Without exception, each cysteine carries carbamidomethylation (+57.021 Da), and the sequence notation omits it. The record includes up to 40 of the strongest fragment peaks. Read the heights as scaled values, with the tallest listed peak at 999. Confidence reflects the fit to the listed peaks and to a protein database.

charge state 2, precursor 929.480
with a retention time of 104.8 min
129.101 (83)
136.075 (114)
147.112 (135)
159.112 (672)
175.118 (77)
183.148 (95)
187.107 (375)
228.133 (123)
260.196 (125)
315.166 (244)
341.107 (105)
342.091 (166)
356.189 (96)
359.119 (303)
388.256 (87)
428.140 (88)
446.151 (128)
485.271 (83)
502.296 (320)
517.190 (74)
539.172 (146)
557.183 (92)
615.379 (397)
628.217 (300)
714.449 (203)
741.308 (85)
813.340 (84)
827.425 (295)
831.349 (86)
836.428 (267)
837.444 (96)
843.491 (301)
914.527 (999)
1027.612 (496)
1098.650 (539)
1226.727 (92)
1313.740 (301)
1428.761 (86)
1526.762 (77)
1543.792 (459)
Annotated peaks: [(914.53, "y_8"), (159.11, "a_2"), (1098.65, "y_10"), (1027.61, "y_9"), (1543.79, "y_14"), (615.38, "y_5"), (187.11, "b_2"), (502.30, "y_4"), (359.12, "int. QN[Deamidated]D"), (1313.74, "y_12"), (843.49, "y_7"), (827.43, "y_15-H2O^2"), (836.43, "y_15^2"), (315.17, "b_3"), (714.45, "y_6"), (147.11, "y_1"), (446.15, "int. QN[Deamidated]DS"), (260.20, "y_2"), (228.13, "int. VQ"), (356.19, "int. LNQ"), (388.26, "y_3"), (831.35, "b_8"), (1428.76, "y_13"), (813.34, "b_8-H2O"), (485.27, "y_4-NH3"), (129.10, "y_1-H2O"), (1526.76, "y_14-NH3")]
Top hit: SVQN[Deamidated]DSQAIAEVLNQLK
Match probability: 0.99
Other candidates: n/a
Modified residues: deamidation on N4
Chemical formula: C78H132N22O30
Bonds covered: 14 of 16
Protein match: Desmoplakin (DSP, P15924)
Residues: 711-727
Protein's organism: Homo sapiens
Measured neutral mass: 1856.945 Da

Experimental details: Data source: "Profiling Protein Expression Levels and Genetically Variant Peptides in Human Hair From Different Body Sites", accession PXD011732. Sample: Homo sapiens. Digestion protease: trypsin. Acquisition details: instrument Q Exactive, fragmentation HCD.